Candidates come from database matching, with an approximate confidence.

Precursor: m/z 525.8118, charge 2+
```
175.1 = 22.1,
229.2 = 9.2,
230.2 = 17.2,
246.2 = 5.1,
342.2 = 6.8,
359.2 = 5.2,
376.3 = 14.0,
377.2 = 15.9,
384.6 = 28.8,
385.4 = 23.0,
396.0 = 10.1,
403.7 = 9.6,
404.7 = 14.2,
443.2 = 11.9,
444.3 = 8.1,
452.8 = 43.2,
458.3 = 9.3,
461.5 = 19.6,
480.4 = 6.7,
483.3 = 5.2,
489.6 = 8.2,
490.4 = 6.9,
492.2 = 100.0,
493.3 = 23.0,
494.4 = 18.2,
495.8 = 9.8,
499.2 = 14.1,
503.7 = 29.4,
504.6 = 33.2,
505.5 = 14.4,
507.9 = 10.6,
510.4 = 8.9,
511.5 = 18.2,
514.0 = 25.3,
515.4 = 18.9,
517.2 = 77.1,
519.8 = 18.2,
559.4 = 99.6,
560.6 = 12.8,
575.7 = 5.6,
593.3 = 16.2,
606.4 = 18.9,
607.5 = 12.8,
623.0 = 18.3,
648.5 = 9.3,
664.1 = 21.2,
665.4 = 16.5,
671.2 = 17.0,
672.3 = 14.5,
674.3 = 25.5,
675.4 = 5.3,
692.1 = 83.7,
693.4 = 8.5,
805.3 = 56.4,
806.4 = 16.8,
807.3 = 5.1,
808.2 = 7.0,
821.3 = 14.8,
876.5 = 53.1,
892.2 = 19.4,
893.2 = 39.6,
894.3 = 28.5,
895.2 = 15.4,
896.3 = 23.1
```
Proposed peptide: (+229.16)-FDTVIAR
Probability correct: 99%
PTMs: a TMT 6/10/11-plex tag on the N-terminus
Chemical formula: C45[13C]4H80N11[15N]O13
Calculated monoisotopic mass: 1049.6072 Da
Intensity explained: 40%
Cleavages seen: 6 of 6
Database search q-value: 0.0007
Order not fixed by the main ion series: none
Identified fragments: 492.2 (b2), 559.4 (y5), 517.2 (parent-H2O 2+), 805.3 (b5), 876.5 (b6), 674.3 (y6 or b4-H2O), 493.3 (b2 iso1), 175.1 (y1), 806.4 (b5 iso1), 593.3 (b3), 377.2 (b1), 560.6 (y5 iso1), 458.3 (y4), 229.2 (y2-NH3), 342.2 (y3-NH3), 359.2 (y3), 246.2 (y2)

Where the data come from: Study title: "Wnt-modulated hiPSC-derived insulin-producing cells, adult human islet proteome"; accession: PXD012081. Species: Homo sapiens. Conditions of this sample: run type: fraction series; material: hiPSC-derived pancreatic endocrine cells and adult pancreatic islets (mixed in TMT pool); extract: basic pH reversed-phase peptide fraction. Digestion protease: trypsin. Precursors were fragmented using CID; instrument: Orbitrap Fusion. Fragments were measured at unit resolution, so match them within 0.5 m/z.